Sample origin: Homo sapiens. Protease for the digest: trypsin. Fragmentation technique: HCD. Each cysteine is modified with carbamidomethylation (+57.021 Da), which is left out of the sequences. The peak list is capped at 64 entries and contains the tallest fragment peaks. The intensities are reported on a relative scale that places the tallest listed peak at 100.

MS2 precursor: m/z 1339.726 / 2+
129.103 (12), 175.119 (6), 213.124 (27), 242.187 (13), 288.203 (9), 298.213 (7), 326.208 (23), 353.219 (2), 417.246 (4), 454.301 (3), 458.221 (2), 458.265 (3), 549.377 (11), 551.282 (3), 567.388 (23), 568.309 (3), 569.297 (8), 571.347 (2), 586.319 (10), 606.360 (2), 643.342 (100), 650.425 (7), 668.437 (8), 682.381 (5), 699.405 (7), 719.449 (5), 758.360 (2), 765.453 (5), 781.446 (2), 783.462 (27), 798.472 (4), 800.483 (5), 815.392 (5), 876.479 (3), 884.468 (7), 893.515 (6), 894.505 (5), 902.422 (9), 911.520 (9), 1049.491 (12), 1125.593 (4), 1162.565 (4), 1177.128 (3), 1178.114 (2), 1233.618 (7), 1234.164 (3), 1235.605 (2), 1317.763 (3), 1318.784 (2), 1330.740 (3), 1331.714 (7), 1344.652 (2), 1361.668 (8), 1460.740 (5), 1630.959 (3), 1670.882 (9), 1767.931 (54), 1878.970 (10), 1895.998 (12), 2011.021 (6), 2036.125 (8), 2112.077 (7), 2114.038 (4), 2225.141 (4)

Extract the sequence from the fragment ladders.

From precursor m/z 1339.726 and charge 2+, the neutral mass comes to 2677.437 Da.

y series, read from the C-terminus, starting from water plus a proton (19.018):
y1 175.119: +156.101 = R
y2 288.203: +113.084 = L/I
y3 417.246: +129.043 = E
y5 643.342: +226.096 = maybe E + P; order not shown
y6 758.360: +115.018 = D
y7 815.392: +57.032 = G
y8 902.422: +87.030 = S
y9 1049.491: +147.069 = F
y10 1162.565: +113.074 = L/I
y11 1233.618: +71.053 = A
y12 1361.668: +128.050 = Q
y13 1460.740: +99.072 = V
y15 1670.882: +210.142 = maybe L/I + P; order not shown
y16 1767.931: +97.049 = P
y17 1895.998: +128.067 = Q
y18 2011.021: +115.023 = D
y19 2112.077: +101.056 = T
y20 2225.141: +113.064 = L/I
From the end of the y ladder to the whole peptide (MH+): 453.30 = residues not identified by this step

Reading the b ions from the N-terminus, with a proton (1.007) as the start:
b? 213.124: +212.117 = residues not identified by this step
b? 326.208: +113.084 = L/I
b? 454.301: +128.093 = K
b? 567.388: +113.087 = L/I
b? 668.437: +101.049 = T
b? 783.462: +115.025 = D
b? 911.520: +128.058 = Q
b? 1317.763: +406.243 = residues not identified by this step

Result: [gap 212.117]LKLTDQP[gap 210.142]VQALFSGD[gap 226.096]ELR, incomplete where a mass is shown. Leu and Ile weigh the same, so both are written L.

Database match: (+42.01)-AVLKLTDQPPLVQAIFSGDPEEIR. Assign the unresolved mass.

Gap 212.117 -> (+42.01)-AV (212.116)
Gap 210.142 -> PL (210.137)
Gap 226.096 -> PE (226.095)
The peptide's calculated mass is 2677.433 Da.

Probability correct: 99%
Labelled peaks: y1 = 175.12, b2 = 213.12, internal LK = 242.19, y2 = 288.20, a3 = 298.21, b3 = 326.21, y3 = 417.25, b4 = 454.30, internal KLTD = 458.27, b5-H2O = 549.38, b5 = 567.39, internal PPLVQA = 606.36, y5 = 643.34, b6-H2O = 650.43, b6 = 668.44, y6 = 758.36, b7-H2O = 765.45, b7 = 783.46, y7 = 815.39, y16²⁺ = 884.47, b8-H2O = 893.52, b8-NH3 = 894.51, y8 = 902.42, b8 = 911.52, y9 = 1049.49, y10 = 1162.57, y21²⁺ = 1177.13, y11 = 1233.62, b12 = 1317.76, y12-NH3 = 1344.65, y12 = 1361.67, y13 = 1460.74, y15 = 1670.88, y16 = 1767.93, y17-NH3 = 1878.97, y17 = 1896.00, y18 = 2011.02, b19 = 2036.13, y19 = 2112.08, y20 = 2225.14